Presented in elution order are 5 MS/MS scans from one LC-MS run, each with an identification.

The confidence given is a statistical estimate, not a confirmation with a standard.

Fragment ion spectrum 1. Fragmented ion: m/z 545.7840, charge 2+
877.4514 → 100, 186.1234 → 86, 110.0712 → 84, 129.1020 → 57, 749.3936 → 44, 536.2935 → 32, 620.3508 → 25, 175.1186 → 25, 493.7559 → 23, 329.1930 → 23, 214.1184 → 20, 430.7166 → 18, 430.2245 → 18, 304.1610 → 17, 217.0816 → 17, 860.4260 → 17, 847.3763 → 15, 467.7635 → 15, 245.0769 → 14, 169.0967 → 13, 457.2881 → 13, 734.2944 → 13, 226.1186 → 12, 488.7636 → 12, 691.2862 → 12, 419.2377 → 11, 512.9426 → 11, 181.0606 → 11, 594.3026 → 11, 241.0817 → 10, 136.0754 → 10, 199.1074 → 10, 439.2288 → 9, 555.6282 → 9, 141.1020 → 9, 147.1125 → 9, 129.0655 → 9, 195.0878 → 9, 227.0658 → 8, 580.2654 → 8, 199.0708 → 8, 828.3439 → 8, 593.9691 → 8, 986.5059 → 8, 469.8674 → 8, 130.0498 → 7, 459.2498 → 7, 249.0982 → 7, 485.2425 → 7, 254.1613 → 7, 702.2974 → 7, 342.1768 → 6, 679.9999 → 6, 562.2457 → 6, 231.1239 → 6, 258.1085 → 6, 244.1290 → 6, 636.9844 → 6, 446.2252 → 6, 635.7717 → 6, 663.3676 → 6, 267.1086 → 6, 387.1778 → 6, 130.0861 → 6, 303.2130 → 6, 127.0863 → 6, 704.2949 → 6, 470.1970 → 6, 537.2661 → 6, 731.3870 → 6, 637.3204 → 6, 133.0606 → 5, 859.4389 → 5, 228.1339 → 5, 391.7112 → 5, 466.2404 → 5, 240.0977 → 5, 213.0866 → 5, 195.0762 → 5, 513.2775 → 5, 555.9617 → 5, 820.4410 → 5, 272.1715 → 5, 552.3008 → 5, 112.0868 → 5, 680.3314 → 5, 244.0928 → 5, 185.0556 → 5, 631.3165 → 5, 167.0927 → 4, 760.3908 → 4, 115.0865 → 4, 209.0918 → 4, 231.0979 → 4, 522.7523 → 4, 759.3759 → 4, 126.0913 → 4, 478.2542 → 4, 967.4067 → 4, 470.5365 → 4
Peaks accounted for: {"immonium R-NH3": 112.09, "immonium Y": 136.08, "y(1)": 175.12, "a(2)": 186.12, "b(2)": 214.12, "y(2)-H2O": 254.16, "y(2)": 272.17, "y(3)": 329.19, "b(3)": 342.18, "y(7)-H2O 2+": 430.22, "y(7)-NH3 2+": 430.72, "y(7) 2+": 439.23, "y(4)": 457.29, "y(8) 2+": 488.76, "prec-NH3 2+": 537.27, "y(5)": 620.35, "y(6)-H2O": 731.39, "y(6)": 749.39, "y(7)-H2O": 859.44, "y(7)-NH3": 860.43, "y(7)": 877.45}
Candidates:
  NVQEYKGPR (prob. 0.99)
Mods: none; Mass error: -3.0 ppm; Share of listed intensity explained: 38%; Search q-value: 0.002; Order taken from the database: none

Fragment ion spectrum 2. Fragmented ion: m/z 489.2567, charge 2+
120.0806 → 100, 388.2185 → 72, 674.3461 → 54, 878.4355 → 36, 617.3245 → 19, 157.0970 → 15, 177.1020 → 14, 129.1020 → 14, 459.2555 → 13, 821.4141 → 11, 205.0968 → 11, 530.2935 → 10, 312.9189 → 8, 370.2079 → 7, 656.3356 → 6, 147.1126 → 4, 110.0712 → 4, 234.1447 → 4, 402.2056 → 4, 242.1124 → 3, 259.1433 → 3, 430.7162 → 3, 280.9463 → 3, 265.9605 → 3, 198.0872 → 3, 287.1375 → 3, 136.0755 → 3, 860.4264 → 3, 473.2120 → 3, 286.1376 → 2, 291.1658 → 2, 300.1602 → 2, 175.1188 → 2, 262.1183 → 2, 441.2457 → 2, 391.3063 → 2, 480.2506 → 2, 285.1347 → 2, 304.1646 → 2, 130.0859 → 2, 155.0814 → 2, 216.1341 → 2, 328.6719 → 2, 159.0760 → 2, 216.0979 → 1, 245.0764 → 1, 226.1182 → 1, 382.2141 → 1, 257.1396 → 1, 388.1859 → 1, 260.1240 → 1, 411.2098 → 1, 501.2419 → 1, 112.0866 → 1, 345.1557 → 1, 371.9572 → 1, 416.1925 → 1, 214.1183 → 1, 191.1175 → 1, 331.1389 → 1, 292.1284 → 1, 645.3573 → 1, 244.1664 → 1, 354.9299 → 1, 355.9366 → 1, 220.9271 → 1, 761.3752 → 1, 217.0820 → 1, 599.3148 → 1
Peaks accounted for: {"immonium F": 120.08, "a(2)": 129.10, "y(1)-NH3": 130.09, "y(1)": 147.11, "PG internal": 155.08, "b(2)": 157.10, "SA internal": 159.08, "GF-CO internal": 177.10, "GSA-H2O internal": 198.09, "GF internal": 205.10, "GSA internal": 216.10, "y(2)-H2O": 216.13, "APG internal": 226.12, "y(2)": 234.14, "PGS internal": 242.11, "y(6)-NH3 2+": 257.14, "GFG internal": 262.12, "y(3)": 291.17, "FGS internal": 292.13, "y(7)-H2O 2+": 300.16, "b(3)": 304.16, "y(8)-H2O 2+": 328.67, "y(4)-H2O": 370.21, "y(4)": 388.22, "y(9)-H2O 2+": 402.21, "y(9) 2+": 411.21, "y(10)-H2O 2+": 430.72, "y(5)-H2O": 441.25, "y(5)": 459.26, "prec-H2O 2+": 480.25, "b(6)-H2O": 501.24, "y(6)": 530.29, "y(7)-H2O": 599.31, "y(7)": 617.32, "y(8)-H2O": 656.34, "y(8)": 674.35, "y(9)": 821.41, "y(10)-H2O": 860.43, "y(10)": 878.44}
Candidates:
  VGFGSAAPGSK (prob. 0.99)
Mods: none; Mass error: +1.1 ppm; Share of listed intensity explained: 88%; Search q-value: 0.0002; Order taken from the database: none

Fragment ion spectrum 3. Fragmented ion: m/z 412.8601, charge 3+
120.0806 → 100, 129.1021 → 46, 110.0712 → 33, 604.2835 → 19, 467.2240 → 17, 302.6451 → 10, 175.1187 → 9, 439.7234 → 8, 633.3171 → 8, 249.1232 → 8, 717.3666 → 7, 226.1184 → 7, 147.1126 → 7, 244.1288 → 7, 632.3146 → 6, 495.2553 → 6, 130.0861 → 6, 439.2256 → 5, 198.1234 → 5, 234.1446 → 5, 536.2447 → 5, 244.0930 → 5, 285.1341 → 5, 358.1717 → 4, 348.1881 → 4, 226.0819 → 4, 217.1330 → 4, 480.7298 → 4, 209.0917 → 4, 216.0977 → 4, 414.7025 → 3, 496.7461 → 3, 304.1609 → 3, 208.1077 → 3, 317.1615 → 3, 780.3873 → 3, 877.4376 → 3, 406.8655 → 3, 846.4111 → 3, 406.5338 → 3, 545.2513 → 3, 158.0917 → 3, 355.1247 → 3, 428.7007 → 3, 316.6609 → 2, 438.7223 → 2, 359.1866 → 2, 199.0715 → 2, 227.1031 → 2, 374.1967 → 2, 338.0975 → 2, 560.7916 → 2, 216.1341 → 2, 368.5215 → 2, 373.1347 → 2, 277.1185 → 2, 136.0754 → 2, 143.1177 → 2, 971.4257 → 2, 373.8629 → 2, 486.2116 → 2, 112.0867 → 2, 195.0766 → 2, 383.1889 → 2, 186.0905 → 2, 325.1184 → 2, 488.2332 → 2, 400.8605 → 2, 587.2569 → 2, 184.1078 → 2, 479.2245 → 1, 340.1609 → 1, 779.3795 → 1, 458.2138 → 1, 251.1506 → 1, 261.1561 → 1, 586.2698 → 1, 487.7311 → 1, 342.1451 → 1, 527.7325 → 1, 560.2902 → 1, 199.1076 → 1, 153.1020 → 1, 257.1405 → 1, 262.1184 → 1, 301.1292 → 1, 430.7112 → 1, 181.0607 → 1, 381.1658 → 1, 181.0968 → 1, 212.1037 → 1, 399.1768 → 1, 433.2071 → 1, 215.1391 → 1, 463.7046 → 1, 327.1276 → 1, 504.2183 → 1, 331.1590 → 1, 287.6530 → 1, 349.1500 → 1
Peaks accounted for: {"immonium H": 110.07, "immonium R-NH3": 112.09, "immonium F": 120.08, "immonium Y": 136.08, "y(1)-NH3": 158.09, "y(1)": 175.12, "EN-CO internal": 216.10, "EN-H2O internal": 226.08, "EN internal": 244.09, "a(2)": 249.12, "LH internal": 251.15, "b(2)": 277.12, "HY internal": 301.13, "y(4) 2+": 302.65, "y(2)": 304.16, "ENE-H2O internal": 355.12, "y(5) 2+": 359.19, "ENE internal": 373.13, "y(6)-H2O 2+": 414.70, "y(3)": 467.22, "y(7) 2+": 480.73, "y(8)-H2O 2+": 536.24, "y(8) 2+": 545.25, "y(4)-H2O": 586.27, "y(4)-NH3": 587.26, "y(4)": 604.28, "y(5)": 717.37, "y(6)": 846.41}
Candidates:
  FENELHYER (prob. 0.99)
Mods: none; Mass error: +1.1 ppm; Share of listed intensity explained: 52%; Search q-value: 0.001; Order taken from the database: none

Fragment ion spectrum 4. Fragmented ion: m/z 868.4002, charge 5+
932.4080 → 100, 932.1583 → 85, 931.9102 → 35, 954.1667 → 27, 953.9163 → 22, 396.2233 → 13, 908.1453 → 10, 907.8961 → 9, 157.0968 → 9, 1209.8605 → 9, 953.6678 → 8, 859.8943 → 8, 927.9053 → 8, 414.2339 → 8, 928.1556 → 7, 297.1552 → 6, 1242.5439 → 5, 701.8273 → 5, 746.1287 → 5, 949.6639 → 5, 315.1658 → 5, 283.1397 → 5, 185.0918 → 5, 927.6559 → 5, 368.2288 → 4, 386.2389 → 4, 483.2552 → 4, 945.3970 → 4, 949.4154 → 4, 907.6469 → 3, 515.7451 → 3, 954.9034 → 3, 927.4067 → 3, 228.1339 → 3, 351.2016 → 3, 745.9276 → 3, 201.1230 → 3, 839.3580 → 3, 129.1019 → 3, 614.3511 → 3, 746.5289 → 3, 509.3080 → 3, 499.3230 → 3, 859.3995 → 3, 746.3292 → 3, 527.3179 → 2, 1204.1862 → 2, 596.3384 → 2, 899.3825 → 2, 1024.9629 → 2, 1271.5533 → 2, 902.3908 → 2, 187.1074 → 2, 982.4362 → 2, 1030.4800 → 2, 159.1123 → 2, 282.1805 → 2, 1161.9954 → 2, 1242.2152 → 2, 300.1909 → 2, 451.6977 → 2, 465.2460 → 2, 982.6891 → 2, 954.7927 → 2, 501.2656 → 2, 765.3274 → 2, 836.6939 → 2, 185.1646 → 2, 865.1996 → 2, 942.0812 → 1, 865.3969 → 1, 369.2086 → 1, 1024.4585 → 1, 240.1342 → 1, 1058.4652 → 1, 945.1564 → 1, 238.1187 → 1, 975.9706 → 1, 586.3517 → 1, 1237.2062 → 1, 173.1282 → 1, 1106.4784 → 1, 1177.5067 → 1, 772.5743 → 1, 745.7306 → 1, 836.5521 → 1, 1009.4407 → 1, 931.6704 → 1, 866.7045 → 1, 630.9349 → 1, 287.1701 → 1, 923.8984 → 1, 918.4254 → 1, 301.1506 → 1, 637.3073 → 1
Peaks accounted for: {"b(3)": 228.13, "a(4)": 287.17, "b(4)-H2O": 297.16, "b(4)": 315.17, "a(5)": 386.24, "b(5)-H2O": 396.22, "b(5)": 414.23, "y(7) 2+": 451.70, "a(6)": 499.32, "b(6)-H2O": 509.31, "y(8) 2+": 515.75, "b(6)": 527.32, "a(7)": 586.35, "b(7)-H2O": 596.34, "b(7)": 614.35, "y(10) 2+": 637.31, "y(11) 2+": 701.83, "y(6)": 765.33, "y(13) 2+": 839.36, "y(7)": 902.39, "y(15) 2+": 945.40, "y(16) 2+": 1009.44, "y(8)": 1030.48, "y(28) 3+": 1177.51, "y(29) 3+": 1209.86, "y(30) 3+": 1242.22, "y(30) 3+ iso1": 1242.54}
Candidates:
  GGLSVISPPTEEQQQRPEEEEKPDC(cam)DEKDKHC(cam)QSQSR (prob. 0.90)
Mods: carbamidomethylation on C25 and carbamidomethylation on C32; Mass error: +2.0 ppm; Share of listed intensity explained: 18%; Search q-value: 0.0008; Protein: Glycinin G3 (GY3, P11828); Order taken from the database: G1-L3, T10-E21, P23-D24, C25-D26, K28-D29, C32-R37

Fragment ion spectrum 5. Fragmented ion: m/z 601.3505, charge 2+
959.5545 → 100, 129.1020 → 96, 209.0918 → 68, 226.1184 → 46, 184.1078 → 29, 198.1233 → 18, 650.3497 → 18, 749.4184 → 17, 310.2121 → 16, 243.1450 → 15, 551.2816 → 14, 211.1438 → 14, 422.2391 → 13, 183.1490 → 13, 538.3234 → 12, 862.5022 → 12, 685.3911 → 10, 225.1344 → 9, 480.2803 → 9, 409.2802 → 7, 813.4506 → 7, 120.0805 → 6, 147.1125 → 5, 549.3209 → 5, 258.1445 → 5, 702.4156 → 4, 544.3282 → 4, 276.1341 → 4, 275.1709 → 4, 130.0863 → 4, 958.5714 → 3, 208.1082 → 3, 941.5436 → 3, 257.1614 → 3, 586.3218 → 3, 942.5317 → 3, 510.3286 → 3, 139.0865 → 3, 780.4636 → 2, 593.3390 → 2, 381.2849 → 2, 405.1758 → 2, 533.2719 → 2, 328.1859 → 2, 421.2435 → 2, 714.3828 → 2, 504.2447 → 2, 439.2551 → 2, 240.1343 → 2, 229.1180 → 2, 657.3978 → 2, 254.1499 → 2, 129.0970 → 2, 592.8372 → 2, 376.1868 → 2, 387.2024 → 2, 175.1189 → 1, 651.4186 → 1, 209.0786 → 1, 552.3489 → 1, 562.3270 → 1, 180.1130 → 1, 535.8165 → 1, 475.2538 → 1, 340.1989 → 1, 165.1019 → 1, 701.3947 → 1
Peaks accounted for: {"immonium F": 120.08, "y(1)-H2O": 129.10, "y(1)-NH3": 130.09, "y(1)": 147.11, "PL-CO internal": 183.15, "PL internal": 211.14, "b(2)-H2O": 225.13, "b(2)-NH3": 226.12, "VE internal": 229.12, "b(2)": 243.15, "y(2)-H2O": 257.16, "y(2)-NH3": 258.14, "y(2)": 275.17, "FQ internal": 276.13, "PLV internal": 310.21, "VVE internal": 328.19, "b(3)": 340.20, "VEF internal": 376.19, "EFQ internal": 405.18, "PLVV internal": 409.28, "y(3)": 422.24, "VVEF internal": 475.25, "y(8) 2+": 480.28, "VEFQ internal": 504.24, "y(4)-H2O": 533.27, "y(9)-NH3 2+": 535.82, "PLVVE internal": 538.32, "y(9) 2+": 544.33, "y(4)": 551.28, "b(5)": 552.35, "prec-NH3 2+": 592.84, "prec-NH3 2+ iso1": 593.34, "y(5)": 650.35, "b(6)": 651.42, "PLVVEF internal": 685.39, "y(6)": 749.42, "b(7)": 780.46, "y(7)": 862.50, "y(8)-H2O": 941.54, "y(8)-NH3": 942.53, "y(8)": 959.55}
Candidates:
  NKPLVVEFQK (prob. 0.99)
Mods: none; Mass error: -0.2 ppm; Share of listed intensity explained: 74%; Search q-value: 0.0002; Protein: Kunitz-type trypsin inhibitor KTI2 (KTI2, P25273); Order taken from the database: none

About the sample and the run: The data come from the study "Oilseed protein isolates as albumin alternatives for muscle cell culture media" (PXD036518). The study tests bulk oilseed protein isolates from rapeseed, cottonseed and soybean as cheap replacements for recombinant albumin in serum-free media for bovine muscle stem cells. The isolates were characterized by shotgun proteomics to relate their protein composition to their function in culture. The sample: organism: Glycine max; material: soybean protein isolate; extract: alkaline extraction, acid precipitation, soluble at pH 7.2, ultrafiltration 3 kDa. Protease used: trypsin. Instrument: Orbitrap Exploris 480, HCD.